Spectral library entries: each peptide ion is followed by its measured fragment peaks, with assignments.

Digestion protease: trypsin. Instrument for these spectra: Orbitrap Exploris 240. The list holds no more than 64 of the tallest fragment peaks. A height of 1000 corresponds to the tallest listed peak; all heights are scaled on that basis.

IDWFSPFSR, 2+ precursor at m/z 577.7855
(159.092 938) immonium W
(175.119 115) y1
(175.295 78)
(197.076 79)
(201.124 225) a2
(202.090 146)
(203.085 525)
(221.084 106)
(226.131 68)
(227.817 1000)
(229.119 190) b2
(239.095 121)
(259.600 83)
(272.171 78)
(278.010 70)
(285.010 205)
(299.061 135)
(302.112 93) internal DW
(306.161 110) internal WF-CO
(334.155 87) internal WF
(339.998 76)
(355.071 586)
(387.621 77)
(418.997 87)
(489.246 102) y4-NH3
(506.273 531) y4
(593.305 869) y5
(740.373 741) y6
(742.235 85)
(926.451 448) y7
(1041.474 509) y8
(1192.018 84)
Conf.: confident

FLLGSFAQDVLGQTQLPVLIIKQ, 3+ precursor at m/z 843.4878
(169.134 255) internal PV-CO
(171.113 64) internal LG
(186.087 166) internal GQ
(197.129 354) internal PV
(199.181 66)
(203.084 95)
(212.104 88) internal QT-H2O
(214.155 60)
(227.822 129)
(230.114 250) internal QT
(233.165 549) a2
(242.186 271) internal IK
(258.145 83) y2-NH3
(261.160 572) b2
(269.124 104) internal GQT-H2O
(275.172 756) y2
(287.135 62) internal GQT
(299.172 120) internal LGQ
(310.213 528) internal LPV
(315.130 77) internal AQD
(343.198 78) internal TQL
(374.243 92) b3
(388.256 481) y3
(395.302 173)
(397.183 58)
(405.214 59) internal LGSF
(405.776 174) y7 2+
(423.297 587) internal LPVL
(462.198 56) internal FAQD
(501.339 174) y4
(508.386 89)
(518.299 83) b5
(528.279 151)
(536.381 378) internal PVLII
(604.310 67)
(606.253 57)
(614.424 258) y5
(647.355 71) b6-H2O
(652.403 69)
(664.485 143)
(665.366 61) b6
(705.320 58)
(718.396 61) b7-H2O
(719.334 113)
(730.384 69)
(736.402 86) b7
(739.392 60)
(800.395 73)
(810.545 1000) y7
(818.404 108)
(859.963 59)
(864.463 67) b8
(923.629 237) y8
(931.489 78)
(979.488 315) b9
(1051.692 140) y9
(1060.543 128) b10-H2O
(1078.557 332) b10
(1152.741 171) y10
(1191.637 113) b11
(1248.665 63) b12
(1320.798 85) y12-NH3
(1337.819 176) y12
(1450.913 71) y13
Conf.: confident

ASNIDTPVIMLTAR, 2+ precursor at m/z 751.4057
(159.077 71) b2
(159.092 211)
(170.061 60)
(173.128 50)
(175.119 225) y1
(183.077 47)
(183.113 46)
(185.166 42)
(187.144 106)
(193.097 86)
(199.181 66)
(200.103 48)
(200.140 180) internal NI-CO
(201.124 72)
(203.084 163)
(227.175 46)
(227.820 283)
(228.134 86) internal NI
(240.135 58)
(244.166 67)
(246.157 49) y2
(255.109 139) b3-H2O
(255.149 211)
(270.182 44)
(272.176 307)
(273.120 248) b3
(300.171 63)
(303.152 47)
(343.161 67) internal NID
(358.210 119)
(446.273 67)
(460.289 58) y4
(541.778 49)
(591.325 116) y5
(593.342 49)
(704.407 123) y6
(707.382 90) y13-NH3 2+
(760.460 51)
(803.481 66) y7
(808.437 115)
(822.434 72)
(860.464 57)
(891.469 43)
(900.534 1000) y8
(917.508 52)
(940.484 55)
(955.470 52)
(957.566 49)
(1001.581 461) y9
(1023.516 48)
(1072.586 49)
(1080.538 85)
(1082.556 98)
(1098.604 129) y10-H2O
(1116.609 916) y10
(1136.553 178)
(1137.555 397)
(1139.573 51)
(1144.526 68)
(1200.552 78)
(1201.551 217)
(1229.702 109) y11
(1250.654 73)
(1314.651 43)
Conf.: confident

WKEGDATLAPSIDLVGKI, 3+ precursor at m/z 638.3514
(157.097 102) internal VG
(159.092 266) immonium W
(169.097 80) internal AP
(170.060 65)
(173.128 59) internal SI-CO
(175.119 69)
(185.092 187) internal PS
(186.124 465) internal GK
(187.144 92) internal TL-CO
(201.123 76) internal SI
(203.084 113)
(215.139 66) internal TL
(227.813 169)
(227.829 87)
(260.197 114) y2
(280.166 117) internal PSI-H2O
(285.192 64) internal VGK
(298.155 70) b2-NH3
(298.176 82) internal PSI
(315.182 86) b2
(316.151 60) internal SID
(317.218 277) y3
(328.187 76) internal DLV
(377.165 82)
(385.678 156) b7-H2O 2+
(394.683 67) b7 2+
(395.192 137)
(413.203 466) internal PSID
(416.287 167) y4
(437.227 66)
(438.162 60)
(442.220 78) b8-H2O 2+
(456.172 73)
(471.287 550) y9 2+
(474.184 58)
(474.303 65)
(498.293 180) y10-NH3 2+
(508.275 128)
(526.287 381) internal PSIDL
(529.372 119) y5
(569.254 60)
(584.268 69)
(597.360 76)
(602.279 87)
(602.360 112)
(607.346 140)
(625.356 266) internal PSIDLV
(644.398 208) y6
(687.307 147) b6
(715.363 80)
(753.327 65)
(757.481 180) y7
(770.346 411) b7-H2O
(786.401 94)
(788.357 588) b7
(810.476 187)
(844.513 340) y8
(859.396 84)
(901.441 282) b8
(923.558 86) y9-H2O
(941.567 1000) y9
(954.477 75) b9-H2O
(972.480 217) b9
(1012.604 132) y10
Conf.: confident